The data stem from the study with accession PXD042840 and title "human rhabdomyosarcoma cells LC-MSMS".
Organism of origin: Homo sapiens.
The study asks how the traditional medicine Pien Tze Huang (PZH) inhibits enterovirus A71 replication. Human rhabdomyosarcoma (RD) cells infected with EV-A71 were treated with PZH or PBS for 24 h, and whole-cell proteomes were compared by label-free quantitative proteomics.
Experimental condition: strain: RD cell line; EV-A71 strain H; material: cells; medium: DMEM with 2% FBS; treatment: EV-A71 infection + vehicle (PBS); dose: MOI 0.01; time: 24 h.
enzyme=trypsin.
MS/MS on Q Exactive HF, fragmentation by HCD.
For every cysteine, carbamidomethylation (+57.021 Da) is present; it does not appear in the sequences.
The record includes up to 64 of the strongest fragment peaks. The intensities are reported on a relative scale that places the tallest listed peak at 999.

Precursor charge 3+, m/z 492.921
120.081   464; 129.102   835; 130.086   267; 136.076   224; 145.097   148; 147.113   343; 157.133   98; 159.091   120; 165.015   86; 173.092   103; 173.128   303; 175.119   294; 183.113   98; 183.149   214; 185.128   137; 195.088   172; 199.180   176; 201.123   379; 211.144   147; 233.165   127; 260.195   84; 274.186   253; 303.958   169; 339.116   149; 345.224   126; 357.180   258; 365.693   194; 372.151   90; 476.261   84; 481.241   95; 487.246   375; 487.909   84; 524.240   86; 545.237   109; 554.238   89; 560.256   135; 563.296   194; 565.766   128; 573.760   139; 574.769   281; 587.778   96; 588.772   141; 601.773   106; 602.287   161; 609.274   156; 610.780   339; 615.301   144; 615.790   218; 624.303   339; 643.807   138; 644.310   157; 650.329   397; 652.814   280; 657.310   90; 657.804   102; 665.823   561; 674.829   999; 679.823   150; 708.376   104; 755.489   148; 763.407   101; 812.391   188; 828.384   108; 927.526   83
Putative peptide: KTVTAMDVVYALK + a calcium ion in place of two protons (+37.947 Da) (site open) [fairly high, 90%]
Source protein: Histone H4 (H4C1, P62805); Taxon: Homo sapiens; Precursor neutral mass: 1475.741 Da
What each peak is:
y12++	674.829
y1-H2O	129.102
b12++	665.823
precursor-NH3+++	487.246
y1	147.113
y11++	624.303
y10++	574.769
y1-NH3	130.086
immonium Y	136.076
y11-NH3++	615.790
b11++	609.274
y11-H2O++	615.301
b10++	573.760
y10-H2O++	565.766
y7-NH3	828.384
b12-NH3++	657.310
y9++	524.240
y2	260.195